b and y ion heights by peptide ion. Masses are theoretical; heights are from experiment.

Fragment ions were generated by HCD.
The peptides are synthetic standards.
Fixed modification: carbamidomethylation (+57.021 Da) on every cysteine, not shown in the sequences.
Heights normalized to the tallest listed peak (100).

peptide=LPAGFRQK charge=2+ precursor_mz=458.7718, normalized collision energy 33
147.113:4 = y1
211.144:6 = b2
282.181:1 = b3
318.185:2 = y5^2
353.703:6 = y6^2
385.719:1 = b7^2
402.230:100 = y7^2
431.272:2 = y3
635.362:40 = y5
706.399:66 = y6
770.431:1 = b7
803.452:26 = y7

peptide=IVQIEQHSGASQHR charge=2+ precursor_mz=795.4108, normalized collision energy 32
175.119:18 = y1
213.160:28 = b2
341.218:87 = b3
454.302:31 = b4
527.268:28 = y4
625.305:37 = y11^2
655.327:39 = y6
738.869:34 = y13^2
742.359:82 = y7
879.418:100 = y8
1007.477:57 = y9
1136.519:88 = y10
1249.603:47 = y11

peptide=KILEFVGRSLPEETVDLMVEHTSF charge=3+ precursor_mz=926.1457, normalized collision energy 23
166.086:24 = y1
242.186:33 = b2
253.118:13 = y2
354.166:16 = y3
355.270:23 = b3
472.290:10 = b8^2
484.313:12 = b4
491.225:46 = y4
515.806:7 = b9^2
572.348:90 = b10^2
620.267:39 = y5
620.874:10 = b11^2
631.381:12 = b5
685.396:28 = b12^2
719.336:30 = y6
730.450:14 = b6
749.917:38 = b13^2
800.441:53 = b14^2
817.374:85 = y14^2
849.975:74 = b15^2
907.488:100 = b16^2
917.432:33 = y16^2
963.460:38 = y8
964.030:70 = b17^2
1023.994:23 = y18^2
1029.551:43 = b18^2
1073.528:29 = y19^2
1078.487:60 = y9
1079.085:29 = b19^2
1143.688:60 = b10
1147.062:42 = y20^2
1177.556:18 = y10
1268.125:96 = y22^2
1324.667:29 = y23^2

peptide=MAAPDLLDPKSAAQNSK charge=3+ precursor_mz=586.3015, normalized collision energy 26
147.113:10 = y1
203.085:34 = b2
234.145:2 = y2
274.122:20 = b3
348.188:2 = y3
465.754:46 = y9^2
476.246:2 = y4
486.202:1 = b5
547.283:3 = y5
570.292:4 = b11^2
579.809:4 = y11^2
618.321:1 = y6
636.351:7 = y12^2
693.865:8 = y13^2
705.353:8 = y7
705.358:8 = b14^2
742.391:100 = y14^2
777.910:59 = y15^2
805.896:1 = b16^2
813.428:44 = y16^2
827.397:5 = b8
930.500:16 = y9
1045.527:4 = y10
1158.611:2 = y11

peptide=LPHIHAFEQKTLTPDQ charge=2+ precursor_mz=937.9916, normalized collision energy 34
147.076:32 = y1
262.103:26 = y2
348.203:40 = b3
359.156:100 = y3
460.204:25 = y4
461.287:13 = b4
598.346:10 = b5
601.327:7 = b10^2
669.383:13 = b6
816.452:10 = b7
945.494:9 = b8
1073.553:14 = b9
1201.648:10 = b10
1414.696:12 = y12
1516.827:10 = b13

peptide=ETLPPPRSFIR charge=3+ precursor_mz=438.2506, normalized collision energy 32
175.119:9 = y1
231.098:3 = b2
388.232:9 = y6^2
436.759:66 = y7^2
485.285:100 = y8^2
522.303:1 = y4
541.827:13 = y9^2
592.351:3 = y10^2
775.457:1 = y6
872.510:2 = y7

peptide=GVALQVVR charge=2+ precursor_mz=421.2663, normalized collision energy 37
157.097:82 = b2
175.119:56 = y1
228.134:41 = b3
251.161:1 = y4^2
274.187:16 = y2
307.703:1 = y5^2
341.218:8 = b4
373.256:40 = y3
501.314:88 = y4
614.398:45 = y5
667.414:1 = b7
685.436:100 = y6

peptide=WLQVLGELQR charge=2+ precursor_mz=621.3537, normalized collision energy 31
175.119:12 = y1
300.171:41 = b2
303.178:7 = y2
358.208:4 = y6^2
407.743:1 = y7^2
416.262:18 = y3
428.229:41 = b3
471.772:2 = y8^2
527.298:11 = b4
545.304:9 = y4
602.326:97 = y5
640.382:3 = b5
697.403:1 = b6
715.410:94 = y6
814.478:78 = y7
826.446:1 = b7
942.537:100 = y8
1055.621:23 = y9

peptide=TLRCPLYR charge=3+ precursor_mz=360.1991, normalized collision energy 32
175.119:52 = y1
186.124:1 = b3^2
215.139:6 = b2
266.139:10 = b4^2
274.663:6 = y4^2
314.665:5 = b5^2
338.182:100 = y2
354.679:1 = y5^2
371.240:22 = b3
432.729:74 = y6^2
451.266:36 = y3
489.271:81 = y7^2
531.271:41 = b4
548.319:43 = y4
628.324:1 = b5
708.350:17 = y5

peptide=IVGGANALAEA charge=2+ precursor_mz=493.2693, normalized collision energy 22
213.160:61 = b2
219.098:61 = y2
290.135:41 = y3
327.203:7 = b4
403.219:8 = y4
583.320:59 = b7
696.404:69 = b8
767.441:100 = b9
773.379:13 = y9
896.484:44 = b10

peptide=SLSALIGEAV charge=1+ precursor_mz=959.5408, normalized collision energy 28
189.123:3 = y2
201.123:5 = b2
288.155:4 = b3
318.166:2 = y3
359.193:39 = b4
375.187:4 = y4
472.277:100 = b5
488.271:26 = y5
585.361:33 = b6
601.356:9 = y6
642.382:16 = b7
672.393:3 = y7
759.425:2 = y8
771.425:22 = b8
842.462:15 = b9

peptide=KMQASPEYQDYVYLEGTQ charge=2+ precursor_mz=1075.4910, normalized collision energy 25
147.076:100 = y1
248.124:65 = y2
305.146:59 = y3
388.201:10 = b3
434.188:82 = y4
459.238:25 = b4
546.270:78 = b5
547.272:83 = y5
589.761:5 = b10^2
643.323:2 = b6
671.293:20 = b11^2
710.336:90 = y6
720.827:41 = b12^2
772.366:24 = b7
802.359:51 = b13^2
809.404:19 = y7
858.901:34 = b14^2
923.422:49 = b15^2
935.429:22 = b8
951.933:18 = b16^2
972.467:8 = y8
1002.456:65 = b17^2
1063.488:25 = b9
1178.515:20 = b10
1215.553:5 = y10
1341.578:17 = b11
1440.646:54 = b12
1603.710:9 = b13
1604.712:7 = y13
1716.794:3 = b14